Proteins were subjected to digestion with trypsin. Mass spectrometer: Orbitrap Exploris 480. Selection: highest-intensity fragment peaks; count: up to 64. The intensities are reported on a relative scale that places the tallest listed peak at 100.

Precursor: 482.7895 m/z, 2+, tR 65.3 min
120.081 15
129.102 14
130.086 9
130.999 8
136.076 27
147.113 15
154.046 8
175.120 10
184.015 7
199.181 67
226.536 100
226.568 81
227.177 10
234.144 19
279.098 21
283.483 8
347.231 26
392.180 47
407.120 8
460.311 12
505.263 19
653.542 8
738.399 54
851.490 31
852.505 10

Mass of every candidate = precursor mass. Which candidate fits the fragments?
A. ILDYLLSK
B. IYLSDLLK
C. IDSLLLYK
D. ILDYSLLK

Choice A, ILDYLLSK.

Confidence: 0.99
Labelled peaks: 129.102 y1-H2O | 130.086 y1-NH3 | 136.076 immonium Y | 147.113 y1 | 199.181 a2 | 227.177 b2 | 234.144 y2 | 279.098 int(DY) | 347.231 y3 | 392.180 int(LDY) | 460.311 y4 | 505.263 b4 | 738.399 y6 | 851.490 y7